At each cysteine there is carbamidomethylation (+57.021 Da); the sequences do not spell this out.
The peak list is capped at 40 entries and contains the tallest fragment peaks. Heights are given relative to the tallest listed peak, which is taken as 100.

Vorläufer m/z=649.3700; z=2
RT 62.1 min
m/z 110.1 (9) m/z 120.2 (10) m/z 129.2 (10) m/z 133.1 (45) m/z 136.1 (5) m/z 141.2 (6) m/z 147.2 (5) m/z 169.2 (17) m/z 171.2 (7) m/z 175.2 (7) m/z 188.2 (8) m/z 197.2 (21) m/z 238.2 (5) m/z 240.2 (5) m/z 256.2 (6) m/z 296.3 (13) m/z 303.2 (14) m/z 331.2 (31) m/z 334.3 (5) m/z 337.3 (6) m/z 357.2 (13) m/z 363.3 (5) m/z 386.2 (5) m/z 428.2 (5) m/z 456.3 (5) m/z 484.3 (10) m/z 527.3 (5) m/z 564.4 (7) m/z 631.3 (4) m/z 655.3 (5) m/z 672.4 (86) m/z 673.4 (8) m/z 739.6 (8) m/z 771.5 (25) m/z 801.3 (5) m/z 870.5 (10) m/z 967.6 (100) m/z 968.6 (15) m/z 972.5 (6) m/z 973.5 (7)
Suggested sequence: LGCPVVPLVSTR (high, 99%)
Mass error: +2.4 ppm; Matched intensity: 61%; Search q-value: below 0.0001; Neutral mass: 1296.725 Da; Residues whose order the peaks leave open: L1-G2, P7-V9, S10-T11
Ion assignments:
b2	171.2
y1	175.2
a3	303.2
b3	331.2
y3	363.3
y7++	386.2
b4	428.2
y9++	484.3
b5	527.3
y10++	564.4
y6-NH3	655.3
y6	672.4
y6 M+1	673.4
y7	771.5
y8	870.5
y9	967.6
y9 M+1	968.6

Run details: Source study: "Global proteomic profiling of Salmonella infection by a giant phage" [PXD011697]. Organism of origin: Salmonella phage SPN3US. Sample details: material: cells; medium: M9CA medium with glucose. Digestion of the proteins employed trypsin. The instrument was Orbitrap Fusion Lumos. The fragment scans are low resolution (about ±0.5 m/z).